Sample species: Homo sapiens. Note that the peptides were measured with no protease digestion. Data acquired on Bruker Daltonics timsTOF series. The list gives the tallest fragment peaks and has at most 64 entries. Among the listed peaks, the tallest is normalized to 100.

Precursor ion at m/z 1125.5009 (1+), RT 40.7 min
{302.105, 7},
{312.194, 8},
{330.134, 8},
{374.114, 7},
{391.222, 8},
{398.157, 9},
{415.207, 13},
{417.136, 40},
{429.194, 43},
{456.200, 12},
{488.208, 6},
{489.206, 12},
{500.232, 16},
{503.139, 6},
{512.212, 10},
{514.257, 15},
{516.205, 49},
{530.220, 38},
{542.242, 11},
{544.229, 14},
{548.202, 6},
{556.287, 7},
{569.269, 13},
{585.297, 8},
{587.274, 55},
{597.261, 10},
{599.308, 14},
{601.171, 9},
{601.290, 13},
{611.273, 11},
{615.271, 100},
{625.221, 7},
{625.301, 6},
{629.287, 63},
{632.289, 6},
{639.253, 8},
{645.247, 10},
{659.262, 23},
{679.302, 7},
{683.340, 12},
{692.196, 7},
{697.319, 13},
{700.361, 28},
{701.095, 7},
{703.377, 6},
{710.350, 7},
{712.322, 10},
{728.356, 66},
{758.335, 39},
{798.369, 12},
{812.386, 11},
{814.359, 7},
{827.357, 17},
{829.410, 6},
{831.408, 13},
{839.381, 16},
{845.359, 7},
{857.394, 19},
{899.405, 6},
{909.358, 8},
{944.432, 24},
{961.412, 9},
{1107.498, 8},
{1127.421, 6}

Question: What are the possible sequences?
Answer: VVDDWIESY 99%

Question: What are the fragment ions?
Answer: 398.157 (y3), 417.136 (internal-DDW), 429.194 (b4), 516.205 (internal-VDDW), 530.220 (internal-DDWI), 544.229 (internal-DWIE), 587.274 (a5), 597.261 (b5-H2O), 615.271 (b5), 679.302 (y5-H2O), 697.319 (y5), 700.361 (a6), 710.350 (b6-H2O), 728.356 (b6), 829.410 (a7), 839.381 (b7-H2O), 857.394 (b7), 909.358 (y7-H2O), 944.432 (b8), 1107.498 (p-H2O)

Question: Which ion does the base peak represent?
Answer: Peak at m/z 615.271, assigned b5: the first 5 residues (VVDDW), charge 1+.